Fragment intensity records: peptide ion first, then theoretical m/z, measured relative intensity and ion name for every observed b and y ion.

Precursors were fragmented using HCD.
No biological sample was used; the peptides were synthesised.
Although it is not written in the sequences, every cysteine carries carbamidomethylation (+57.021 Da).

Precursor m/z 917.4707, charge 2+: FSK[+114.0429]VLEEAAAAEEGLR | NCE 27
175.119 | 5 y1
235.108 | 1 b2
288.203 | 1 y2
345.224 | 10 y3
474.267 | 9 y4
477.246 | 25 b3
576.314 | 37 b4
603.310 | 13 y5
674.347 | 23 y6
689.398 | 25 b5
745.384 | 33 y7
800.420 | 25 y14^2
816.421 | 37 y8
818.441 | 15 b6
843.936 | 8 y15^2
887.458 | 42 y9
947.483 | 11 b7
1016.501 | 49 y10
1018.520 | 14 b8
1089.557 | 12 b9
1145.543 | 68 y11
1160.595 | 9 b10
1231.632 | 6 b11
1258.627 | 100 y12
1357.696 | 44 y13
1360.674 | 2 b12
1489.717 | 2 b13

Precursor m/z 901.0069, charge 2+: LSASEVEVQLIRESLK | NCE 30
147.113 | 52 y1
201.123 | 34 b2
260.197 | 34 y2
347.229 | 13 y3
359.193 | 12 b4
476.271 | 11 y4
488.235 | 30 b5
587.304 | 12 b6
607.859 | 7 y10^2
632.373 | 63 y5
657.393 | 25 y11^2
716.346 | 23 b7
721.914 | 6 y12^2
745.457 | 33 y6
765.430 | 46 y13^2
800.949 | 46 y14^2
844.465 | 32 y15^2
858.541 | 30 y7
986.599 | 87 y8
1056.557 | 8 b10
1085.668 | 72 y9
1214.710 | 100 y10
1313.779 | 50 y11
1442.821 | 10 y12
1454.785 | 9 b13
1529.853 | 9 y13
1654.901 | 11 b15

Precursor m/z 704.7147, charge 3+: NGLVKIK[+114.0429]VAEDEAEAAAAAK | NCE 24
147.113 | 10 y1
172.072 | 37 b2
218.150 | 8 y2
285.156 | 91 b3
360.224 | 9 y4
384.224 | 28 b4
431.261 | 19 y5
483.808 | 8 b8^2
502.298 | 32 y6
573.767 | 17 y12^2
583.848 | 10 b10^2
625.403 | 9 b6
631.341 | 63 y7
641.362 | 25 b11^2
702.378 | 76 y8
705.883 | 31 b12^2
741.402 | 10 b13^2
744.370 | 18 y14^2
800.912 | 15 y15^2
805.923 | 17 b14^2
831.421 | 37 y9
864.960 | 50 y16^2
876.960 | 10 b16^2
912.479 | 11 b17^2
914.494 | 100 y17^2
946.448 | 84 y10
966.609 | 13 b8
971.036 | 14 y18^2
999.547 | 10 y19^2
1075.490 | 67 y11
1146.527 | 57 y12
1245.596 | 13 y13

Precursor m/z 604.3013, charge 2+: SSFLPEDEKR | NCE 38
175.071 | 5 b2
175.119 | 17 y1
303.214 | 19 y2
322.140 | 13 b3
387.193 | 23 y6^2
432.257 | 15 y3
443.735 | 2 y7^2
547.283 | 12 y4
676.326 | 9 y5
773.379 | 100 y6
886.463 | 10 y7
1033.531 | 4 y8

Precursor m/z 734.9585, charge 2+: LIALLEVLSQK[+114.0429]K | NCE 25
147.113 | 16 y1
227.175 | 28 b2
298.213 | 53 b3
389.251 | 15 y2
411.297 | 55 b4
517.309 | 22 y3
524.381 | 25 b5
529.814 | 6 y8^2
586.356 | 20 y9^2
604.341 | 100 y4
621.874 | 59 y10^2
653.423 | 26 b6
678.417 | 19 y11^2
717.425 | 73 y5
752.492 | 54 b7
816.494 | 48 y6
865.576 | 28 b8
945.536 | 98 y7
952.608 | 8 b9
1058.620 | 75 y8
1080.666 | 3 b10
1171.704 | 25 y9
1242.742 | 40 y10
1322.804 | 12 b11

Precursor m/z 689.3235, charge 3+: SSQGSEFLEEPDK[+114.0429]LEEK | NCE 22
147.113 | 2 y1
175.071 | 24 b2
276.155 | 6 y2
303.130 | 4 b3
360.151 | 6 b4
380.714 | 2 y5^2
405.198 | 4 y3
447.183 | 2 b5
486.753 | 34 y7^2
518.282 | 3 y4
551.275 | 6 y8^2
576.226 | 2 b6
615.796 | 7 y9^2
672.338 | 13 y10^2
723.294 | 4 b7
745.872 | 13 y11^2
760.420 | 3 y5
810.394 | 9 y12^2
836.378 | 3 b8
853.910 | 15 y13^2
875.447 | 3 y6
882.420 | 100 y14^2
946.450 | 38 y15^2
965.421 | 4 b9
972.500 | 38 y7
989.966 | 3 y16^2
1094.464 | 3 b10
1101.542 | 12 y8
1230.585 | 10 y9
1343.669 | 3 y10

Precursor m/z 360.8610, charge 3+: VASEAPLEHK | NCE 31
147.113 | 18 y1
171.113 | 30 b2
258.145 | 5 b3
284.172 | 70 y2
312.179 | 42 y5^2
347.698 | 8 y6^2
387.187 | 4 b4
413.214 | 22 y3
455.735 | 4 y8^2
458.225 | 5 b5
526.298 | 30 y4
623.351 | 100 y5
694.388 | 52 y6
823.431 | 6 y7
910.463 | 5 y8

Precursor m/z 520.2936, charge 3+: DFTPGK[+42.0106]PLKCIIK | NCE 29
147.113 | 6 y1
260.197 | 3 y2
263.103 | 18 b2
364.150 | 6 b3
436.275 | 2 y7^2
521.328 | 4 y8^2
533.312 | 3 y4
549.839 | 9 y9^2
598.365 | 100 y10^2
648.889 | 44 y11^2
661.407 | 1 y5
871.543 | 18 y7
1098.670 | 2 y9

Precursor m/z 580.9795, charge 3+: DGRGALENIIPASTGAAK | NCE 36
147.113 | 3 y1
218.150 | 4 y2
289.187 | 3 y3
329.157 | 1 b3
346.208 | 7 y4
350.175 | 4 b7^2
351.693 | 19 y8^2
407.196 | 7 b8^2
447.256 | 7 y5
463.738 | 4 b9^2
534.288 | 15 y6
570.299 | 11 b6
605.325 | 11 y7
698.365 | 3 b14^2
699.342 | 21 b7
702.378 | 100 y8
813.385 | 87 b8
815.462 | 6 y9
926.469 | 37 b9
1039.553 | 5 b10